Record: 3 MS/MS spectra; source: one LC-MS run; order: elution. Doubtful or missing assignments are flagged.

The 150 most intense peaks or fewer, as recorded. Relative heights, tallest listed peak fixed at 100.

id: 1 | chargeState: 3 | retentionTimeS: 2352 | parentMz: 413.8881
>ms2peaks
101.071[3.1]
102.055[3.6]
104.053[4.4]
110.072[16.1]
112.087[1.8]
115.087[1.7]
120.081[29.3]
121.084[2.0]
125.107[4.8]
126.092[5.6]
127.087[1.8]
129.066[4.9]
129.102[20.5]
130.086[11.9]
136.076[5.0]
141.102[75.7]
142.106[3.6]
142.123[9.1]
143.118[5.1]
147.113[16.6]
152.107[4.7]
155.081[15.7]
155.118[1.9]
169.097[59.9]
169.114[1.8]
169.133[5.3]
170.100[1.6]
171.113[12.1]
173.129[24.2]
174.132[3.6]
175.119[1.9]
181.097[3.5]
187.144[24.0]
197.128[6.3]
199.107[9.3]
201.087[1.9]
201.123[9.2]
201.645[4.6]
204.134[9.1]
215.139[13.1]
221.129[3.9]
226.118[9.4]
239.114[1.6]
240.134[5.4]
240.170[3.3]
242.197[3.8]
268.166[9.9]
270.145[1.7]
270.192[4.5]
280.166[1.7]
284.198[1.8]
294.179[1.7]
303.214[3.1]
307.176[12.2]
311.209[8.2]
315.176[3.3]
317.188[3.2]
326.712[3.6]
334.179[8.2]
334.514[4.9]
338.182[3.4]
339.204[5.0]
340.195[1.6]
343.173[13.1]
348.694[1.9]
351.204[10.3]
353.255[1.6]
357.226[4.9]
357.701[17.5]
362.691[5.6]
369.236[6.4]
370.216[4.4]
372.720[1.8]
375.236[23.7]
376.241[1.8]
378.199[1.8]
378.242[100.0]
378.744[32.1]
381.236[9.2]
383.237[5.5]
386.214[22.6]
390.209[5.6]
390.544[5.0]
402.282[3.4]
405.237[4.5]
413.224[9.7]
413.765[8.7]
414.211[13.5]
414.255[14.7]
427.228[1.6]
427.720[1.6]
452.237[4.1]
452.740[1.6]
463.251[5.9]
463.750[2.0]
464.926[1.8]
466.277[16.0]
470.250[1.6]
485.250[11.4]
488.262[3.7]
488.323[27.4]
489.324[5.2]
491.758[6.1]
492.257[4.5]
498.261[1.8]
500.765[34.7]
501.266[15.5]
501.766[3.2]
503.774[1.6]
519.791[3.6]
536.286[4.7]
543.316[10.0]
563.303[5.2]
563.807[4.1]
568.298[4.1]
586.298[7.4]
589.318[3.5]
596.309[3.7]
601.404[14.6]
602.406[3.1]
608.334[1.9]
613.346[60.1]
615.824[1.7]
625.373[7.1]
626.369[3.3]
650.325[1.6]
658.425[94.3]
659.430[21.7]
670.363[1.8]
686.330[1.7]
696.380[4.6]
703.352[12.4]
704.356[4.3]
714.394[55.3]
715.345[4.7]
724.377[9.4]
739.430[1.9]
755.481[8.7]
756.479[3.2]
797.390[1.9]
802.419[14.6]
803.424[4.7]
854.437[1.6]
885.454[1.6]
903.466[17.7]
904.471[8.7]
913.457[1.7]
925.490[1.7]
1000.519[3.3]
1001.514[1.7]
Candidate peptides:
  APAPTVNTHFGK	0.99
Elemental formula: C56H86N16O16
Bonds covered: 10 of 11
Order taken from the database: N7-T8
Explained peaks: y1 = 147.11; y2 = 204.13; y3 = 351.20; y4 = 488.26; y6 = 703.35; y7 = 802.42; y8 = 903.47; y8²⁺ = 452.24; y9 = 1000.52; y9²⁺ = 500.77; y10²⁺ = 536.29; y11³⁺ = 390.21; b2 = 169.10; b3 = 240.13; y1-H2O = 129.10; y1-NH3 = 130.09; y3-NH3 = 334.18; y4-H2O = 470.25; y6-NH3 = 686.33; y6-H2O²⁺ = 343.17; y8-H2O = 885.45; y9-H2O²⁺ = 491.76; a2 = 141.10; internal APT = 270.15; internal PTVNTH = 650.33; imm(H) = 110.07; imm(F) = 120.08; imm(F) iso1 = 121.08; a2 iso1 = 142.11; b2 iso1 = 170.10; y11³⁺ iso1 = 390.54; y8²⁺ iso1 = 452.74; y9-H2O²⁺ iso1 = 492.26; y9²⁺ iso1 = 501.27; y9²⁺ iso2 = 501.77; y6 iso1 = 704.36; y7 iso1 = 803.42; y8 iso1 = 904.47; y9 iso1 = 1001.51

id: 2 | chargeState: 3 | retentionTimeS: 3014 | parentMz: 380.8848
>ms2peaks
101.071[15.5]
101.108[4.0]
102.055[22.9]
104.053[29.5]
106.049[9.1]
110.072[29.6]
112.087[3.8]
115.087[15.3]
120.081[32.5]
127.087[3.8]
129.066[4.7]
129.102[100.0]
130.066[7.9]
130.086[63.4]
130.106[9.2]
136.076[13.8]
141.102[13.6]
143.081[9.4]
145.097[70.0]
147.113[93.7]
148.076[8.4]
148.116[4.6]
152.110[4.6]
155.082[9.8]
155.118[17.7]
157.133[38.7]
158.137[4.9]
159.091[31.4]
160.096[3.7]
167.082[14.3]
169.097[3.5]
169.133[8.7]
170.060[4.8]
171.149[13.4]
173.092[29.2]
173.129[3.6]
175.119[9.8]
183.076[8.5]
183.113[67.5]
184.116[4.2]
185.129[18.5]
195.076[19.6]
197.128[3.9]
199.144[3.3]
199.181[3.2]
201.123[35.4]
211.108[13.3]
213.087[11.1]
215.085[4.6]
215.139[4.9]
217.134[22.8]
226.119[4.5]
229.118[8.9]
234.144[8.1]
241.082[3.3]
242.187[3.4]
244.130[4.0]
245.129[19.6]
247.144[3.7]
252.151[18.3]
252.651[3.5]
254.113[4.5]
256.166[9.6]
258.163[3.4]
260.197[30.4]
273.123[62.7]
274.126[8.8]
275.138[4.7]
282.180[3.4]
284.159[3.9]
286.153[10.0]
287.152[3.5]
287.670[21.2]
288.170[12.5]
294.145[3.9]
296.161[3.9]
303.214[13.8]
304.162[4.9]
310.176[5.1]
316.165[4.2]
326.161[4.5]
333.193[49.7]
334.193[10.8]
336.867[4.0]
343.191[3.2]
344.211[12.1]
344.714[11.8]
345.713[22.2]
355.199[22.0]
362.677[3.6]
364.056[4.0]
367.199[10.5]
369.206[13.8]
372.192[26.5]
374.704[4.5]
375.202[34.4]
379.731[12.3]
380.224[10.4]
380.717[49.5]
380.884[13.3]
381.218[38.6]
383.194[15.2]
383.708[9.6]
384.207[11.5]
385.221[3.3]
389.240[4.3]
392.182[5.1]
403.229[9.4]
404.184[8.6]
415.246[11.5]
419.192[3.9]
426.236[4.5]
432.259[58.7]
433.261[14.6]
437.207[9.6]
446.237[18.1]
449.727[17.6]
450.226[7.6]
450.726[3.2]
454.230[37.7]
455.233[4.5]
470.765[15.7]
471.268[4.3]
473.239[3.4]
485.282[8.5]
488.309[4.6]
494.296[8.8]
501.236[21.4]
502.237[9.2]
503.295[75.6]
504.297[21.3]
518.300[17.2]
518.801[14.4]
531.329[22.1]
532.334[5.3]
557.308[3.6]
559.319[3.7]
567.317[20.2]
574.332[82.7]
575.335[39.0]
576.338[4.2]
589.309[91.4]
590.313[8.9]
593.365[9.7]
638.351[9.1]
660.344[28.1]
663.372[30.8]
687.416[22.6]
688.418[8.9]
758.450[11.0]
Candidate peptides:
  D[Dehydrated]ITAALAAERK	0.60
  DIT[Dehydrated]AALAAERK	0.25
Taxon: Mus musculus
Explained peaks (first sequence): y1 = 147.11; y2 = 303.21; y2²⁺ = 152.11; y3 = 432.26; y4 = 503.30; y4²⁺ = 252.15; y5 = 574.33; y5²⁺ = 287.67; y6 = 687.42; y6²⁺ = 344.21; y7 = 758.45; y8²⁺ = 415.25; b2 = 211.11; b4 = 383.19; b5 = 454.23; b6 = 567.32; b7 = 638.35; y1-H2O = 129.10; y1-NH3 = 130.09; y4-H2O = 485.28; y5-NH3 = 557.31; b3-H2O = 294.15; a2 = 183.11; a3 = 284.16; a4 = 355.20; a5 = 426.24; precursor³⁺ = 380.88; internal TAA-H2O = 226.12; internal TAA = 244.13; internal AAL = 256.17; imm(K) = 101.11; imm(E) = 102.06; imm(R-NH3) = 112.09; y1-H2O iso1 = 130.11; y1 iso1 = 148.12; a2 iso1 = 184.12; y4²⁺ iso1 = 252.65; y5²⁺ iso1 = 288.17; y3 iso1 = 433.26; b5 iso1 = 455.23; y4 iso1 = 504.30; y5 iso1 = 575.34; y5 iso2 = 576.34; y6 iso1 = 688.42

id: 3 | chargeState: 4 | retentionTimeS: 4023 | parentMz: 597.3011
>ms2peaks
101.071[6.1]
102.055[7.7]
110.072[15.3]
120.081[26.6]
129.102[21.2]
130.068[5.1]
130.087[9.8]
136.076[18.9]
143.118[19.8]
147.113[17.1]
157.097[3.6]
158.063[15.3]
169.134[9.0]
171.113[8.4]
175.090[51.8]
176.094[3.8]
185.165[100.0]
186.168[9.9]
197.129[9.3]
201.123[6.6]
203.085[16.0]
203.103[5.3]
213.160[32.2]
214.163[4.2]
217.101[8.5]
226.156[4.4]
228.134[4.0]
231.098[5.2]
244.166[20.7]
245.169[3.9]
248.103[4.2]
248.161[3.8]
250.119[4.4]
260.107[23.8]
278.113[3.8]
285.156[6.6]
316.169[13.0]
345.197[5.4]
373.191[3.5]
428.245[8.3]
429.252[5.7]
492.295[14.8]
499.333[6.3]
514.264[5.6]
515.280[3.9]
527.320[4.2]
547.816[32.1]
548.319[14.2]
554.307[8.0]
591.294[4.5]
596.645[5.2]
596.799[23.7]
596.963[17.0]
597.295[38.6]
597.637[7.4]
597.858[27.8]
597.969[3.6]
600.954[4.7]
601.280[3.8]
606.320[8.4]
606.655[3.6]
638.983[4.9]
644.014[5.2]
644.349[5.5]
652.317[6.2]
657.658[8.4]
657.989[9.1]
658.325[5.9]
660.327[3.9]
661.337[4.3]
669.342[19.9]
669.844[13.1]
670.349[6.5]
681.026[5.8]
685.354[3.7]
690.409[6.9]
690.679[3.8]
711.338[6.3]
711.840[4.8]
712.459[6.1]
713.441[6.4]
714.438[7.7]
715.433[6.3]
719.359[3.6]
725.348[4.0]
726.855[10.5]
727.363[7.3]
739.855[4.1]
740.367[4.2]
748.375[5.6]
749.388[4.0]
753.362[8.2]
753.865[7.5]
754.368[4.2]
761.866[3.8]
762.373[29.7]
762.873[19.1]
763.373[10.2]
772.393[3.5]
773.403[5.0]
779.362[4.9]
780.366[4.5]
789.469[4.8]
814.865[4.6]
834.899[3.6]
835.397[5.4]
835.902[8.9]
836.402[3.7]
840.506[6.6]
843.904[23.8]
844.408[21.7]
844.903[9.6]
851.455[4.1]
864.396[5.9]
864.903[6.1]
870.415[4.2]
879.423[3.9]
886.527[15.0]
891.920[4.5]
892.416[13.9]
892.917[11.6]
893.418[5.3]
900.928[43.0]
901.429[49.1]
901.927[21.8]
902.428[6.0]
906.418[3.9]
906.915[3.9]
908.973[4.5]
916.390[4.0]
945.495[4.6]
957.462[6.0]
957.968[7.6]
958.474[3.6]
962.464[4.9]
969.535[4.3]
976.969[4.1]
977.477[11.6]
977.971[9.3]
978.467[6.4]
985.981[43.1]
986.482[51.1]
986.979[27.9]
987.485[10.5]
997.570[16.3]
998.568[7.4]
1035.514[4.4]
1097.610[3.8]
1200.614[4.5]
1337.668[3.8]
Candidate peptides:
  VICVGLNYADHCQEQNVRVPK as its M+1 isotope	0.99
Elemental formula: C102H165N31O31S2
Bonds covered: 15 of 20
Taxon: Mus musculus
Order taken from the database: V1-I2, Q13-E14, Q15-V17, R18-V19
Explained peaks: y1 = 147.11; y2 = 244.17; y4 = 499.33; y7 = 840.51; y9 = 1097.61; y10 = 1200.61; y11 = 1337.67; y11²⁺ = 669.34; y12²⁺ = 726.86; y13²⁺ = 762.37; y14²⁺ = 843.90; y15²⁺ = 900.93; y15³⁺ = 600.95; y16²⁺ = 957.46; y17²⁺ = 985.98; y17³⁺ = 657.66; y18²⁺ = 1035.51; y18³⁺ = 690.68; b2 = 213.16; b3 = 316.17; y1-H2O = 129.10; y1-NH3 = 130.09; y2-H2O = 226.16; y13-H2O²⁺ = 753.36; y14-H2O²⁺ = 834.90; y14-NH3²⁺ = 835.40; y15-H2O²⁺ = 891.92; y15-NH3²⁺ = 892.42; y17-H2O²⁺ = 976.97; a2 = 185.17; internal GL-CO = 143.12; internal VG = 157.10; internal VP-CO = 169.13; internal GL = 171.11; internal CV-CO = 175.09; internal VP = 197.13; internal CV = 203.09; internal IC = 217.10; internal LN = 228.13; internal NY-CO = 250.12; internal CVG = 260.11; internal NY = 278.11; internal GLN = 285.16; internal ICVG = 373.19; imm(Q) = 101.07; imm(E) = 102.06; imm(H) = 110.07; imm(Y) = 136.08; internal CV-CO iso1 = 176.09; a2 iso1 = 186.17; b2 iso1 = 214.16; y2 iso1 = 245.17; y17³⁺ iso1 = 657.99; y17³⁺ iso2 = 658.33; y11²⁺ iso1 = 669.84; y11²⁺ iso2 = 670.35; y12²⁺ iso1 = 727.36; y13-H2O²⁺ iso1 = 753.87; y13-H2O²⁺ iso2 = 754.37; y13²⁺ iso1 = 762.87; y13²⁺ iso2 = 763.37; y14-NH3²⁺ iso1 = 835.90; y14-NH3²⁺ iso2 = 836.40; y14²⁺ iso1 = 844.41; y14²⁺ iso2 = 844.90; y15-NH3²⁺ iso1 = 892.92; y15-NH3²⁺ iso2 = 893.42; y15²⁺ iso1 = 901.43; y15²⁺ iso2 = 901.93; y15²⁺ iso3 = 902.43; y16²⁺ iso1 = 957.97; y16²⁺ iso2 = 958.47; y17-H2O²⁺ iso1 = 977.48; y17-H2O²⁺ iso2 = 977.97; y17-H2O²⁺ iso3 = 978.47; y17²⁺ iso1 = 986.48; y17²⁺ iso2 = 986.98; y17²⁺ iso3 = 987.49

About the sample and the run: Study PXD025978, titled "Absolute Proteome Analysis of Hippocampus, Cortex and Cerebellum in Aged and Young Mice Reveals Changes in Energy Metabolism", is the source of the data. This one is from Mus musculus. Conditions of this sample: strain: C57BL/10J; extract: SDS lysate, MED FASP LysC and trypsin digest. Digested with trypsin. The mass spectrometer used was Q Exactive HF, with HCD as the fragmentation method.